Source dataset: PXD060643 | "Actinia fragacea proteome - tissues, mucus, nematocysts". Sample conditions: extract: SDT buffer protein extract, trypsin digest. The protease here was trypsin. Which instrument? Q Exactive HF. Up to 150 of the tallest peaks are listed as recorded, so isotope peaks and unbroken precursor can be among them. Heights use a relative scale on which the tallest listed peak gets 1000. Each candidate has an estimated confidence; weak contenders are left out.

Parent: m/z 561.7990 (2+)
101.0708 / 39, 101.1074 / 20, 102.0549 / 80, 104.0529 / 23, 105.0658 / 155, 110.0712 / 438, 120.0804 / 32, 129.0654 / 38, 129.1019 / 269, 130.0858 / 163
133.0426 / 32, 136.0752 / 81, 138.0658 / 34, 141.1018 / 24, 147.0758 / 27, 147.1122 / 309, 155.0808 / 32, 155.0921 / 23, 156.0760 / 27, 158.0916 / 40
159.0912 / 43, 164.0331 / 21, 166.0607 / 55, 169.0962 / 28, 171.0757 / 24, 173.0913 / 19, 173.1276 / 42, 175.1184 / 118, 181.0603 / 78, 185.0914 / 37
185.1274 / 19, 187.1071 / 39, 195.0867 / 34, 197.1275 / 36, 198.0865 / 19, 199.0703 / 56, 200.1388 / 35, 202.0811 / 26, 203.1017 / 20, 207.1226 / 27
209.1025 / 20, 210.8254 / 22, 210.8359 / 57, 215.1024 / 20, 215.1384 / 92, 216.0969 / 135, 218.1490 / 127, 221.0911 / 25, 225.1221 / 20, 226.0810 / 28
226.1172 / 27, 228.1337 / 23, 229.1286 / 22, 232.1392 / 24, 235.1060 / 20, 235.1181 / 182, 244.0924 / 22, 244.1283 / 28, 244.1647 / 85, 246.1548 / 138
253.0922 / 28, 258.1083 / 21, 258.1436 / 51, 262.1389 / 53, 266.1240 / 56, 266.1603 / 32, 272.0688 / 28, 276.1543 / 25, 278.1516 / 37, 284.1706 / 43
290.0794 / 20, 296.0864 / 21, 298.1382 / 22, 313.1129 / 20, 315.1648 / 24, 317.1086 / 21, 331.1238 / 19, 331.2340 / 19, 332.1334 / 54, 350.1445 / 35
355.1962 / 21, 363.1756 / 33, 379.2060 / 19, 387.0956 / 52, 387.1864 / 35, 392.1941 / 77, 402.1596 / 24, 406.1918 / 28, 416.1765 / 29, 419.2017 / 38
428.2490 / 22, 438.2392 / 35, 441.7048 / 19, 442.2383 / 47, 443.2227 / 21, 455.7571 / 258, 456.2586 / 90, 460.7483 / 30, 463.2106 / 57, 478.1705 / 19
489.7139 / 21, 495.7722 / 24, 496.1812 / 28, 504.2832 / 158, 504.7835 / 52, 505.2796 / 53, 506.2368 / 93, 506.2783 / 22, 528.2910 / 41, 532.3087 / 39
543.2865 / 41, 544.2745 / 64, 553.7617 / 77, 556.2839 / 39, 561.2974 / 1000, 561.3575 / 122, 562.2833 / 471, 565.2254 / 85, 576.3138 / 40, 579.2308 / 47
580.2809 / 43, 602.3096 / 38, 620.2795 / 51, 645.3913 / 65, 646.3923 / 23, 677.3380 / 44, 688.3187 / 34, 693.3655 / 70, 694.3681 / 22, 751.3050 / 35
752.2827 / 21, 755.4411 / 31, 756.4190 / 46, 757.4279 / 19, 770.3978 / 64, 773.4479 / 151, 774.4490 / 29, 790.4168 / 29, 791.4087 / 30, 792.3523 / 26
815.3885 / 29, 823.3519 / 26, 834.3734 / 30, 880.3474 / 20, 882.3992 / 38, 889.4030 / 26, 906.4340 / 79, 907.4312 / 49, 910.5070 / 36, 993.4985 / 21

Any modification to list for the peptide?
Nope.

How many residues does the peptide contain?
It contains 10 residues.

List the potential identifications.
{"DPHQLSNIAK": 0.99}

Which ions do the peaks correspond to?
101.0708 [imm(Q)] | 101.1074 [imm(K)] | 110.0712 [imm(H)] | 129.1019 [y_1-H2O] | 130.0858 [y_1-NH3] | 147.1122 [y_1] | 185.0914 [a_2] | 200.1388 [y_2-H2O] | 218.1490 [y_2] | 258.1436 [y_5-NH3^2] | 315.1648 [LSN internal] | 331.2340 [y_3] | 332.1334 [b_3-H2O] | 350.1445 [b_3] | 363.1756 [PHQ internal] | 379.2060 [HQL internal] | 428.2490 [y_4-NH3] | 443.2227 [QLSN internal] | 455.7571 [y_8^2] | 456.2586 [y_8^2 13C] | 495.7722 [y_9-NH3^2] | 504.2832 [y_9^2] | 504.7835 [y_9^2 13C] | 532.3087 [y_5] | 645.3913 [y_6] | 646.3923 [y_6 13C] | 677.3380 [PHQLSN internal] | 755.4411 [y_7-H2O] | 756.4190 [y_7-NH3] | 757.4279 [y_7-NH3 13C] | 773.4479 [y_7] | 774.4490 [y_7 13C] | 910.5070 [y_8]

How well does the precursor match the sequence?
Computed m/z 561.7987, giving +0.5 ppm error.

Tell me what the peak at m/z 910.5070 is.
The ion at m/z 910.5070 is y_8, corresponding to the last 8 residues (HQLSNIAK), charge 1+.

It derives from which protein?
N-acetylglucosamine-6-sulfatase-like (LOC116287356, A0A6P8H2R4, Actinia tenebrosa), residues 478 to 487.

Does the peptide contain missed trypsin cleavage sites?
Missed cleavages: none.